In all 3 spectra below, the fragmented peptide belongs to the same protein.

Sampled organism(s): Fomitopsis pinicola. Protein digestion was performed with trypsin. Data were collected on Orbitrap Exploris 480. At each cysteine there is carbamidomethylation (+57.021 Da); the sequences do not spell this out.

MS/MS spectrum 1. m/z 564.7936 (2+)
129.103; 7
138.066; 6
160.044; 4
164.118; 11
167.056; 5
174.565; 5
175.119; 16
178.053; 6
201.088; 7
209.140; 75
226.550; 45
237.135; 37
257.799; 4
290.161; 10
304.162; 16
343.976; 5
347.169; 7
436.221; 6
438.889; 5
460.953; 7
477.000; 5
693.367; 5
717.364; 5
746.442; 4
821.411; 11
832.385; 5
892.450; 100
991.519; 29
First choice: HVAQFIEER (confident, 99%)
Ions assigned: 175.119 y1; 209.140 a2; 237.135 b2; 290.161 b3-H2O; 304.162 y2; 347.169 internal-AQF; 821.411 y6; 892.450 y7; 991.519 y8

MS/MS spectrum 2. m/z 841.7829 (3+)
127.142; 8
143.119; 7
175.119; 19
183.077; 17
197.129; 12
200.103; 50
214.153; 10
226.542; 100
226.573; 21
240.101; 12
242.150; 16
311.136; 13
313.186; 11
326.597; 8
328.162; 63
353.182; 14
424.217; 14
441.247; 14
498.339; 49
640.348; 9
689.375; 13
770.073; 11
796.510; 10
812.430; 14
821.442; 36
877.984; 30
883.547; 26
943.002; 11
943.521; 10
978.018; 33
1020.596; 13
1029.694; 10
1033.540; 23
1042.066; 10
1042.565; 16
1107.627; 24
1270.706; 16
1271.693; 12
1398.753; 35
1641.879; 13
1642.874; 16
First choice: AQQLQAEIGSVGAYSHSQGIPLIR (confident, 99%)
Ions assigned: 175.119 y1; 183.077 b2-NH3; 200.103 b2; 242.150 internal-QL; 311.136 b3-NH3; 313.186 internal-LQA; 328.162 b3; 424.217 b4-NH3; 441.247 b4; 498.339 y4; 640.348 b6; 796.510 y7; 812.430 y16-H2O^2+; 821.442 y16^2+; 877.984 y17^2+; 883.547 y8; 978.018 y19^2+; 1020.596 y9; 1033.540 y20-NH3^2+; 1042.066 y20^2+; 1042.565 y20^2+ isotope; 1107.627 y10; 1270.706 y11; 1398.753 y13; 1641.879 y16; 1642.874 y16 isotope

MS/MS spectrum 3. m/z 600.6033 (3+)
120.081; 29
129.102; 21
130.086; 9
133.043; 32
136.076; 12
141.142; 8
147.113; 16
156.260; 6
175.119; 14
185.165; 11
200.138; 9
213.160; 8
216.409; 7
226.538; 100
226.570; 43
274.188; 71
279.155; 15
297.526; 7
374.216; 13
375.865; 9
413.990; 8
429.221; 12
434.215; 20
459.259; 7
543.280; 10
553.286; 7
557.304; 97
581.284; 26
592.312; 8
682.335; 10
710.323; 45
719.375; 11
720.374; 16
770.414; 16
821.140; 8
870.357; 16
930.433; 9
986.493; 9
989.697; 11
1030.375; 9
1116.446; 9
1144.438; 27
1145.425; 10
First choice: RGGYFECCNVPADVR (confident, 99%)
Ions assigned: 120.081 immonium F; 133.043 immonium C(cam); 136.076 immonium Y; 175.119 y1; 274.188 y2; 279.155 y5^2+; 434.215 b4; 553.286 a5; 557.304 y5; 581.284 b5; 682.335 a6; 710.323 b6; 770.414 y7; 870.357 b7; 1144.438 b9

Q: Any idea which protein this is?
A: Aminotransferase class I/classII large domain-containing protein (FOMPIDRAFT_1056176, S8DI93, Fomitopsis schrenkii).

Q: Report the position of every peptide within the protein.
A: AQQLQAEIGSVGAYSHSQGIPLIR (98-121), HVAQFIEER (123-131), RGGYFECCNVPADVR (307-321).

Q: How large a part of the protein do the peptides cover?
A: They account for 48 of the protein's 482 residues (10%).